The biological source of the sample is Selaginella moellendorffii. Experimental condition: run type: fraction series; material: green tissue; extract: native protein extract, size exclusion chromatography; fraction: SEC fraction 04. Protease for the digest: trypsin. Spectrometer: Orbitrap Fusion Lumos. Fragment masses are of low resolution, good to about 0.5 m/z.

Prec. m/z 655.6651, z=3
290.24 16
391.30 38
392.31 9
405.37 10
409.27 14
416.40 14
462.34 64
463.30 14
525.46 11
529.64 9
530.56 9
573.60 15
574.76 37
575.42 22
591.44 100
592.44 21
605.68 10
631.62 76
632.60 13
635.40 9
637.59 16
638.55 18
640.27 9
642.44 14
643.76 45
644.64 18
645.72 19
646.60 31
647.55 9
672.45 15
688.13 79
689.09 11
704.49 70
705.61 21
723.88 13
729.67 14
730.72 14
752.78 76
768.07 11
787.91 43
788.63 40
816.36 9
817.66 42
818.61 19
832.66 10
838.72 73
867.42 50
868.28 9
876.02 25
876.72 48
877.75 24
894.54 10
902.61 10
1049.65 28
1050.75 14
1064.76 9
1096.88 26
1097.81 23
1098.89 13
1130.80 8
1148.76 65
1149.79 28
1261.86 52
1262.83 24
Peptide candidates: {"TLSEAGIDDFVILEATDR": 0.99}
Modified residues: none; Molecular formula: C85H137N21O32; Intensity explained: 63%; Cleavages seen: 12 of 17; Termini: one end was not made by the enzyme; Order taken from the database: T1-L2, A5-I7, D17-R18
Identified fragments: 591.44 (y5), 688.13 (b13²⁺), 752.78 (b14²⁺), 631.62 (b12²⁺), 838.72 (b16²⁺), 704.49 (y6), 1148.76 (b11), 462.34 (y4), 1261.86 (b12), 787.91 (b15²⁺), 817.66 (y7), 391.30 (y3), 574.76 (b11²⁺), 1149.79 (b11 iso1), 1049.65 (b10), 876.02 (y16²⁺), 1262.83 (b12 iso1), 705.61 (y6 iso1), 592.44 (y5 iso1), 818.61 (y7 iso1), 290.24 (y2), 672.45 (b7), 1050.75 (b10 iso1), 463.30 (y4 iso1), 525.46 (b10²⁺), 768.07 (y14²⁺), 902.61 (b9), 832.66 (y15²⁺), 392.31 (y3 iso1)